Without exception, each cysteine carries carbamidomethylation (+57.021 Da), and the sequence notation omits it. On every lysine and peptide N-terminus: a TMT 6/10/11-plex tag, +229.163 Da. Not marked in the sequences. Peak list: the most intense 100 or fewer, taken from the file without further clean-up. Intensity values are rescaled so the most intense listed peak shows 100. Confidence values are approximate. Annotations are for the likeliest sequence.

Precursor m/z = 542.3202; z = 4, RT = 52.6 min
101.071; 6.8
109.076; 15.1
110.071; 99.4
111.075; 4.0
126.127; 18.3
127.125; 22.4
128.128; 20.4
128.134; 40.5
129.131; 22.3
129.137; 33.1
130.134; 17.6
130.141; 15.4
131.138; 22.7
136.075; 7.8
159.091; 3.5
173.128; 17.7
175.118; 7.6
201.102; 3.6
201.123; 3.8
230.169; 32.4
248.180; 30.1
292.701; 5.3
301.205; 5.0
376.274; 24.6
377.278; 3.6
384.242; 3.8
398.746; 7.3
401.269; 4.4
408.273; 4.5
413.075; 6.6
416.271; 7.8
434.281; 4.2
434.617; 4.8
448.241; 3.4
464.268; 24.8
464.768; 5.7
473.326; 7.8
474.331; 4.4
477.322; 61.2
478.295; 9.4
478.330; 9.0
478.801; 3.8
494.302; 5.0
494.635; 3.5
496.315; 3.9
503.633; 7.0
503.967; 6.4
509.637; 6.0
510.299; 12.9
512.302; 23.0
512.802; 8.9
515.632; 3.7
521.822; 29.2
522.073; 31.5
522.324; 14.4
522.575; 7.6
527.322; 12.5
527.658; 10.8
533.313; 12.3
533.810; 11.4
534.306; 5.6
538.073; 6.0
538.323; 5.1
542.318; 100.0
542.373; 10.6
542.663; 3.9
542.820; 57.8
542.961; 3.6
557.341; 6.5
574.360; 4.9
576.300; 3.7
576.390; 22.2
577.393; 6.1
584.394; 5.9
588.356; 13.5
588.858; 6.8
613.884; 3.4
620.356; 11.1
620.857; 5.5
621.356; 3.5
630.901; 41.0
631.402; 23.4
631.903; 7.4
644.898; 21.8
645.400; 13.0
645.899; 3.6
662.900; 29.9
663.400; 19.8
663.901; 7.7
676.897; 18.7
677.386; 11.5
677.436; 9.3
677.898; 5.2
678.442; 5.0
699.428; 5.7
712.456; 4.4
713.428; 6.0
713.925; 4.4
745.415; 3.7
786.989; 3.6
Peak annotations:
101.071: immonium Q
110.071: immonium H
111.075: immonium H iso1
126.127: reporter
127.125: reporter
128.128: reporter
128.134: reporter
129.131: reporter
129.137: reporter
130.134: reporter
130.141: reporter
131.138: reporter
230.169: cleaved tag
301.205: b1
376.274: y1
377.278: y1 iso1
384.242: b2-CH4SO
398.746: y5-H2O(2+)
448.241: b2
477.322: y2
478.330: y2 iso1
512.302: b3-CH4SO
538.073: precursor-NH3(4+)
538.323: precursor-NH3(4+) iso1
576.300: b3
576.390: y3
577.393: y3 iso1
620.356: b9(2+)
620.857: b9(2+) iso1
621.356: b9(2+) iso2
676.897: b10(2+)
677.436: y4
678.442: y4 iso1
786.989: y12-H2O(2+)
Peptide: AM[+15.9949]QPILRPSIHTVTK, probability 90%
Error: -11.2 ppm; Cleavages seen: 9 of 14; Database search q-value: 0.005; Protein match: Integrin alpha-L (Itgal, P24063); Position in protein: 746-760; Protein's organism: Mus musculus; Neutral mass: 2165.252 Da

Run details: Taxonomy: Mus musculus. Digested with trypsin. Which instrument and fragmentation? Q Exactive Plus and HCD.